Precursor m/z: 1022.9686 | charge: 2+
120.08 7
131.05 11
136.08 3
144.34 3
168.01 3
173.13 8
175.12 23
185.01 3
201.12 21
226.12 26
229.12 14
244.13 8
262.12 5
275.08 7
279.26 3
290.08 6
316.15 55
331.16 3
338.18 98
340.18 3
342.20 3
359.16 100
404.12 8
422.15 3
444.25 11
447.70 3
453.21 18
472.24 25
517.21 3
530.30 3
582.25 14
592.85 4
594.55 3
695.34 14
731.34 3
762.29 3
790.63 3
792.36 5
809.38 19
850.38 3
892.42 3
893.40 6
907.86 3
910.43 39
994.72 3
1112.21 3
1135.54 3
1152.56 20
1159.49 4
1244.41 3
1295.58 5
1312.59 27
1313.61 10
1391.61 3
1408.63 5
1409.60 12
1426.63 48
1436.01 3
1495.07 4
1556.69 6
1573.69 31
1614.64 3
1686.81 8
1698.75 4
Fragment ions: 120.08 [Imm-F]; 131.05 [b1+]; 136.08 [Imm-Y]; 175.12 [y1+]; 201.12 [int. LD-CO]; 226.12 [b2-H2O+]; 229.12 [int. LD]; 244.13 [b2+]; 262.12 [int. FN]; 275.08 [int. NC(cam)]; 290.08 [int. C(cam)E]; 331.16 [a3+]; 338.18 [y2+]; 342.20 [int. LDL]; 359.16 [b3+]; 404.12 [int. NC(cam)E]; 422.15 [int. FNC(cam)]; 444.25 [a4+]; 453.21 [y3+]; 472.24 [b4+]; 517.21 [int. NC(cam)EI]; 582.25 [y4+]; 695.34 [y5+]; 809.38 [y6+]; 892.42 [y7-H2O+]; 910.43 [y7+]; 1152.56 [y9+]; 1312.59 [y10+]; 1409.60 [y11-NH3+]; 1426.63 [y11+]; 1573.69 [y12+]
Matches:
1. (carb)-SLDLFNC(cam)EITNLEDYR | 99%
PTMs: carbamylation on the N-terminus and carbamidomethylation on C7
Elemental formula: C87H133N23O32S
Intensity explained: 77%
Stretches of unproven order: E8-I9

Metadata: The sample derives from Homo sapiens. Conditions of this sample: clinical group: histologically normal; time: adult; material: monocytes; extract: basic reversed-phase peptide fractionation; method: basic reversed-phase fractionation, LTQ Orbitrap Elite; fraction: 13. Protein cleavage by trypsin. Acquired with HCD fragmentation.